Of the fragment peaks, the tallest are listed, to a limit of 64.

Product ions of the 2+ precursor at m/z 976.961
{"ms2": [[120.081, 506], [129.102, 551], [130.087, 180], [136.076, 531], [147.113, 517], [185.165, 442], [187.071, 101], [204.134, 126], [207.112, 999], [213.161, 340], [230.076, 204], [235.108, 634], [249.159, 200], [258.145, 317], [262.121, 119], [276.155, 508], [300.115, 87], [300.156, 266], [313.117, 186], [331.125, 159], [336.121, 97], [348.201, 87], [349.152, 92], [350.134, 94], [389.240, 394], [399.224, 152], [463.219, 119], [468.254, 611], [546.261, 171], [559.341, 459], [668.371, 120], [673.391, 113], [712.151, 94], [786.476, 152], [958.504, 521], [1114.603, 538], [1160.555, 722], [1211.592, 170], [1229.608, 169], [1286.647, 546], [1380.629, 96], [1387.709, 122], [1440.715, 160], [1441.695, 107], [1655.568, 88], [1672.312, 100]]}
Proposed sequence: SFN(+0.98)DTTGN(+0.98)GVGDLNGIIEK 0.75; else SFNDTTGN(+0.98)GVGDLNGIIEK via the M+1 peak 0.20
Assigned peaks (top candidate): 147.113: y1 | 276.155: y2 | 389.240: y3 | 559.341: y5 | 673.391: y6 | 786.476: y7 | 958.504: y9 | 1114.603: y11 | 1286.647: y13 | 1387.709: y14 | 235.108: b2 | 350.134: b3 | 129.102: y1-18 | 130.087: y1-17 | 258.145: y2-18 | 207.112: a2 | 230.076: internal GN(+0.98)G | 331.125: internal TGN(+0.98)G | 120.081: imm. F

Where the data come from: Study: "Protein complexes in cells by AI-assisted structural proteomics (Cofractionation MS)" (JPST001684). In terms of species, the sample is from Bacillus subtilis subsp. subtilis str. 168. Enzymatic digestion was performed using trypsin. The mass spectrometer used for acquisition was Q Exactive.